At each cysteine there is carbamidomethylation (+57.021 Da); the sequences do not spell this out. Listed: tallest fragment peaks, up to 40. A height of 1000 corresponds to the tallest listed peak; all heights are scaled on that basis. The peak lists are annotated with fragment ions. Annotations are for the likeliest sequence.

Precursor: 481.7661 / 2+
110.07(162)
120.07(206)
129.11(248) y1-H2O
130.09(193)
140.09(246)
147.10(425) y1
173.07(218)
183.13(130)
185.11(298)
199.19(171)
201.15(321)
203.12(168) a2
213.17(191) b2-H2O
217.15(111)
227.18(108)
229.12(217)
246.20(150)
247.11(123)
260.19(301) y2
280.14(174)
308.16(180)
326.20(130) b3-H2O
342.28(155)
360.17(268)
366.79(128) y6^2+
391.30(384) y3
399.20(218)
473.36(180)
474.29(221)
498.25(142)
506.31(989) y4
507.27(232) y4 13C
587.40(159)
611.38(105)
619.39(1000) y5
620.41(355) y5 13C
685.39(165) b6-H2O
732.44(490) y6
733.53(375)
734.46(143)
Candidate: ETLLDMLK
Reliability: very high, 99%
Modifications: none | Chemical formula: C42H75N9O14S | Calculated mass: 961.5154 Da | Precursor mass error: +2.3 ppm | Cleavages seen: 6 of 7 | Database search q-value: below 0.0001 | Protein's organism: Nitrosopumilus maritimus

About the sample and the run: The sample originates from Nitrosopumilus maritimus SCM1. Experimental condition: strain: SCM1; material: whole cells; medium: trace metal clean medium with 1 mM ammonia. Proteolysis: trypsin. These spectra were measured on Orbitrap Fusion. Fragment m/z values are accurate only to about 0.5.